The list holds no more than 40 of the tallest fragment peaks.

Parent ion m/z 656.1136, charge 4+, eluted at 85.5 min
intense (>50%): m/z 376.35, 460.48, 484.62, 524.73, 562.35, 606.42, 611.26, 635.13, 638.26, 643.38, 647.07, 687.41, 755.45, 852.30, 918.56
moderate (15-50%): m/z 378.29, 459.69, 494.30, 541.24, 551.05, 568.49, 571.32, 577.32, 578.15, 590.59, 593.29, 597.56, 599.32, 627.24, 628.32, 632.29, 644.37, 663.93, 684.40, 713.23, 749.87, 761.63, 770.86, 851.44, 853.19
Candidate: [TMT6plex]-DLLIAYYDVDYEK[TMT6plex]N[Deamidated]AK[TMT6plex] (confidence 0.95)
Error: +0.3 ppm
Matched intensity: 26%
Source protein: Protein disulfide-isomerase A3 (PDIA3, P30101)
Taxon: Homo sapiens
Precursor neutral mass: 2620.425 Da
Assignments:
| m/z | ion |
|---|---|
| 376.35 | y1 |
| 378.29 | b5²⁺ |
| 562.35 | y3 |
| 571.32 | b3 |
| 599.32 | b8²⁺ |
| 684.40 | b4 or y13³⁺ |
| 755.45 | b5 |
| 770.86 | y9²⁺ |
| 852.30 | b12²⁺ or y10²⁺ |
| 918.56 | b6 |

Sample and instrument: Taxon: Homo sapiens. Digestion of the proteins employed trypsin. MS instrument: Orbitrap Fusion Lumos | fragmentation: CID. Fragment m/z values are accurate only to about 0.5.